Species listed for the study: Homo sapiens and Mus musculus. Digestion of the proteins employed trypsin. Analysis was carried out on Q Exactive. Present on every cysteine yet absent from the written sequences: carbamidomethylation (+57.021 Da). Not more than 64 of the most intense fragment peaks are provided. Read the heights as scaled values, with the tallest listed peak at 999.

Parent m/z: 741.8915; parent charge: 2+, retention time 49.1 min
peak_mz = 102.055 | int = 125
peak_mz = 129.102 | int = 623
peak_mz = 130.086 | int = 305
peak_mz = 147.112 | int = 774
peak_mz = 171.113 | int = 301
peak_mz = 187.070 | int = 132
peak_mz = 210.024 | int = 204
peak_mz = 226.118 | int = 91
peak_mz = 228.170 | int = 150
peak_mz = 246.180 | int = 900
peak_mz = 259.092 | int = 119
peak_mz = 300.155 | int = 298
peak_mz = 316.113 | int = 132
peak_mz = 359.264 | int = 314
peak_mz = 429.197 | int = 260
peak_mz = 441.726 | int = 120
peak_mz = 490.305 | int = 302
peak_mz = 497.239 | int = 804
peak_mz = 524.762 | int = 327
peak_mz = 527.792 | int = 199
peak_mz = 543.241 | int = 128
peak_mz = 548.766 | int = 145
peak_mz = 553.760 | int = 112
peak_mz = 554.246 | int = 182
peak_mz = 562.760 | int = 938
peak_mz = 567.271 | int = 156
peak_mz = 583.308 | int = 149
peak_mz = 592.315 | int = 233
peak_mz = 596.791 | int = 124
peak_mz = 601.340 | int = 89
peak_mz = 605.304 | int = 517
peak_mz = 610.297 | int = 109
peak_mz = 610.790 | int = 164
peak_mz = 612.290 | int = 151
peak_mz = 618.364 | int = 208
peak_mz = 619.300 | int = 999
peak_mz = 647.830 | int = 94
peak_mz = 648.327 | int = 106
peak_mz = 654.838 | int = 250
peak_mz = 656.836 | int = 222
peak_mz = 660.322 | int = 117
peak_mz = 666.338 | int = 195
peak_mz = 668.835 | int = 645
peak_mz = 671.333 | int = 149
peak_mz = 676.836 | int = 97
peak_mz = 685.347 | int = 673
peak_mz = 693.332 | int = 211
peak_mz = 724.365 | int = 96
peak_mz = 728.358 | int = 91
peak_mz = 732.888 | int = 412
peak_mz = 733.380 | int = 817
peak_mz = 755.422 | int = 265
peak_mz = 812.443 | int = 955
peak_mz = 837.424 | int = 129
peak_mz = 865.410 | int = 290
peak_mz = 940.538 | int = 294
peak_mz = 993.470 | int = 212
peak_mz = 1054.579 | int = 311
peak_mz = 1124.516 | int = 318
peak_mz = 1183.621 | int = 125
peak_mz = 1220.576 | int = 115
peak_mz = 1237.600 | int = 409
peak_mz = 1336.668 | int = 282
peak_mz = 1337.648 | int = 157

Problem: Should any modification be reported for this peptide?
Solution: None.

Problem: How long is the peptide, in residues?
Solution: It has 13 residues.

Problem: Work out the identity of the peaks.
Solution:
  147.112 y1
  246.180 y2
  359.264 y3
  490.305 y4
  618.364 y5
  755.422 y6
  812.443 y7
  940.538 y8
  1054.579 y9
  527.792 y9^2+
  1183.621 y10
  592.315 y10^2+
  656.836 y11^2+
  685.347 y12^2+
  171.113 b2
  300.155 b3
  429.197 b4
  543.241 b5
  671.333 b6
  728.358 b7
  865.410 b8
  993.470 b9
  497.239 b9^2+
  1124.516 b10
  562.760 b10^2+
  1237.600 b11
  619.300 b11^2+
  1336.668 b12
  668.835 b12^2+
  129.102 y1-H2O
  130.086 y1-NH3
  228.170 y2-H2O
  601.340 y5-NH3
  583.308 y10-H2O^2+
  647.830 y11-H2O^2+
  648.327 y11-NH3^2+
  676.836 y12-NH3^2+
  553.760 b10-H2O^2+
  554.246 b10-NH3^2+
  1220.576 b11-NH3
  610.297 b11-H2O^2+
  610.790 b11-NH3^2+
  660.322 b12-NH3^2+
  837.424 a8
  732.888 p-H2O^2+
  733.380 p-NH3^2+
  187.070 int GE
  259.092 int EE
  316.113 int GEE
  102.055 Imm-E

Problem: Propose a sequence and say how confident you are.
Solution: LGEENKGHQMLVK (prob. 99%)

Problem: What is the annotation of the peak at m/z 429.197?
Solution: The signal at m/z 429.197 is annotated b4: the first 4 residues (LGEE), charge 1+.

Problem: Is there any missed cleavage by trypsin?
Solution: 1 (after K6).

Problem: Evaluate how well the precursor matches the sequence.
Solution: We calculate m/z 741.8903, so the error is +1.6 ppm.